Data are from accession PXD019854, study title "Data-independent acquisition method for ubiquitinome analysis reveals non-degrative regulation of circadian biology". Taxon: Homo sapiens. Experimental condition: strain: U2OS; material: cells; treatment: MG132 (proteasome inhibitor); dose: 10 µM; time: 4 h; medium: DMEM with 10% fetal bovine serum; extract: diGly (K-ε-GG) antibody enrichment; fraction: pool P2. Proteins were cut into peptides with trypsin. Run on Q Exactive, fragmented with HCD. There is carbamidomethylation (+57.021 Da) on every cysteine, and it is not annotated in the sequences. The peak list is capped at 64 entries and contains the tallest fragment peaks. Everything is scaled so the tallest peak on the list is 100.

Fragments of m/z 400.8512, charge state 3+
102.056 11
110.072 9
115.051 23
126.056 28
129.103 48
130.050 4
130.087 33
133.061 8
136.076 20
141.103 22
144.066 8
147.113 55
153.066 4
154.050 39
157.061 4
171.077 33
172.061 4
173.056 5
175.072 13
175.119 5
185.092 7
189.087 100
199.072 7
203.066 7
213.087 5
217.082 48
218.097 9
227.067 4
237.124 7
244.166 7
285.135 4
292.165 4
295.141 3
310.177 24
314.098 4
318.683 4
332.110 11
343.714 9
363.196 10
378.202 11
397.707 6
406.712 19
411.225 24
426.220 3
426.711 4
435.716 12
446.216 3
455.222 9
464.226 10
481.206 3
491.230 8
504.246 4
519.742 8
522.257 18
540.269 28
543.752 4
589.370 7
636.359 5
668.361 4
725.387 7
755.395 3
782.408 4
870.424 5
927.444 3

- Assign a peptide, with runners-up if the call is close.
  1. SEDSK[GG]ETYK 0.99

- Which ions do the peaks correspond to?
  189.087 a2+ | 147.113 y1+ | 129.103 y1-H2O+ | 217.082 b2+ | 130.087 y1-NH3+ | 540.269 y4+ | 310.177 y2+ | 411.225 y3+ | 136.076 Y immonium | 522.257 y4-H2O+ | 175.072 int DS-CO | 102.056 E immonium | 332.110 b3+ | 203.066 int DS | 199.072 b2-H2O+ | 782.408 y5+ | 426.711 y6-NH3++ | 292.165 y2-H2O+ | 314.098 b3-H2O+ | 426.220 y6-H2O++

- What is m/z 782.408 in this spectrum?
  Ion: y5+. m/z: 782.408. Corresponds to the last 5 residues (KETYK), charge 1+.

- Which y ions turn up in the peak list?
  y1, y2, y3, y4 and y5.